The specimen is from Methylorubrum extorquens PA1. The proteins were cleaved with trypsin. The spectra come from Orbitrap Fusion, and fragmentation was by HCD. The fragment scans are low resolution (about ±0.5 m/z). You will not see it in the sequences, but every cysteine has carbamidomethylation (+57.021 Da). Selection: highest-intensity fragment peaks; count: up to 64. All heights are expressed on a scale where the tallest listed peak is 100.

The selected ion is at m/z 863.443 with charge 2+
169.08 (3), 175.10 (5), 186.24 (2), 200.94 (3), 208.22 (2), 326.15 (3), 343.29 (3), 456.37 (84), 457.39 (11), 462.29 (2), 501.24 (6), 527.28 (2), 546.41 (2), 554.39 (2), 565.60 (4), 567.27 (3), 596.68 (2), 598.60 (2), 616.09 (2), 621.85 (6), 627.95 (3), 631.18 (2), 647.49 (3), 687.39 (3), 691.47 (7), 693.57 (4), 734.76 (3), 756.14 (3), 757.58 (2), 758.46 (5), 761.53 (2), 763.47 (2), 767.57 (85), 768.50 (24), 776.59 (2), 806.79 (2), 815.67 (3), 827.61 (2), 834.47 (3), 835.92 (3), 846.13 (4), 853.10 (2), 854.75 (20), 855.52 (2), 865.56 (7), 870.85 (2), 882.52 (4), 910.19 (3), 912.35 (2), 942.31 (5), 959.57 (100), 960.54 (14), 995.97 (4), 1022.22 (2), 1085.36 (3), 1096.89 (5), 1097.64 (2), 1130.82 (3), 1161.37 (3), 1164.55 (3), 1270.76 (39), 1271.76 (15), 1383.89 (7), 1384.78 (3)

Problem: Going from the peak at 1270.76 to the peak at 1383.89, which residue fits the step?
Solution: The gap comes to 113.13. The residue that fits is leucine or isoleucine (L/I), residue mass 113.08.

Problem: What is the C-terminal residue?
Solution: Arginine (R).

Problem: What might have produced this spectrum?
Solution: {"ASGERETLDPVDLPAR": "99%"}

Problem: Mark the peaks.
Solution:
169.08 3 unassigned
175.10 5 y1
186.24 2 unassigned
200.94 3 unassigned
208.22 2 unassigned
326.15 3 unassigned
343.29 3 y3
456.37 84 y4
457.39 11 y4 iso1
462.29 2 unassigned
501.24 6 b5
527.28 2 unassigned
546.41 2 unassigned
554.39 2 y5-NH3
565.60 4 unassigned
567.27 3 unassigned
596.68 2 unassigned
598.60 2 unassigned
616.09 2 unassigned
621.85 6 unassigned
627.95 3 unassigned
631.18 2 unassigned
647.49 3 unassigned
687.39 3 unassigned
691.47 7 y12 2+
693.57 4 unassigned
734.76 3 unassigned
756.14 3 y13 2+
757.58 2 unassigned
758.46 5 unassigned
761.53 2 unassigned
763.47 2 unassigned
767.57 85 y7
768.50 24 y7 iso1
776.59 2 unassigned
806.79 2 unassigned
815.67 3 unassigned
827.61 2 b8-NH3
834.47 3 unassigned
835.92 3 unassigned
846.13 4 unassigned
853.10 2 unassigned
854.75 20 precursor-H2O 2+
855.52 2 unassigned
865.56 7 y8-NH3
870.85 2 unassigned
882.52 4 y8
910.19 3 unassigned
912.35 2 unassigned
942.31 5 unassigned
959.57 100 b9
960.54 14 b9 iso1
995.97 4 unassigned
1022.22 2 unassigned
1085.36 3 unassigned
1096.89 5 unassigned
1097.64 2 unassigned
1130.82 3 unassigned
1161.37 3 unassigned
1164.55 3 unassigned
1270.76 39 b12
1271.76 15 b12 iso1
1383.89 7 b13
1384.78 3 b13 iso1

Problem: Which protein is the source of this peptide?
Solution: Proline--tRNA ligase (proS, A9W1L5), residues 422 to 437.